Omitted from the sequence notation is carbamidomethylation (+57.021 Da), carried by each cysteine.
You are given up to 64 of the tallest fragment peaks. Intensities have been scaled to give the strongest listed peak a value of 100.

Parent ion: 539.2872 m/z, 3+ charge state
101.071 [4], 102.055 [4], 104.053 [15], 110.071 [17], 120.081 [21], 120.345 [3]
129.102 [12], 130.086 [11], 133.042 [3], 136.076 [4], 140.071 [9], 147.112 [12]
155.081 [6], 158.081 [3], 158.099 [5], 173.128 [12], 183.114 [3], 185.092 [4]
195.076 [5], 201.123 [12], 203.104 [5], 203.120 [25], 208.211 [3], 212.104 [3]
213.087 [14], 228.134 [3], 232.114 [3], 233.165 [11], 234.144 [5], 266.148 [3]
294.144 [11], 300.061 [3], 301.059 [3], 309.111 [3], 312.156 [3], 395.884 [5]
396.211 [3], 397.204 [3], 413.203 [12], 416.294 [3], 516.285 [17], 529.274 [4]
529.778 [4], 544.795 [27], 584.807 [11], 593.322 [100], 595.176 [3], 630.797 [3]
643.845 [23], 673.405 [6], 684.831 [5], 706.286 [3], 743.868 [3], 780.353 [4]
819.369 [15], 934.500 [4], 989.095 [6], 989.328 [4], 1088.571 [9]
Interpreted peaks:
- y1, 147.112
- y3, 416.294
- y5, 673.405
- y7, 934.500
- y8^2, 516.285
- y9, 1088.571
- y9^2, 544.795
- y10^2, 593.322
- y11^2, 643.845
- y1-H2O, 129.102
- y1-NH3, 130.086
- y10-NH3^2, 584.807
- b2-H2O, 213.087
- b3-H2O, 312.156
- b4-H2O, 413.203
- a1, 102.055
- a2, 203.104
- int(PG), 155.081
- int(TV-CO), 173.128
- int(TV-H2O), 183.114
- int(TV), 201.123
- int(PN), 212.104
- imm Q, 101.071
- imm F, 120.081
Proposed sequence: ETVTPGPNFQERIK
Certainty: near certain
Calculated monoisotopic mass: 1614.8366 Da; Taxon: Homo sapiens; Order not shown by the fragments: E1-V3, N8-F9, Q10-E11, R12-I13

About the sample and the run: Taxonomy: Homo sapiens. Sample conditions: method: Q Exactive, LC-MS/MS. The peptides result from digestion with trypsin. Fragmentation was done with HCD.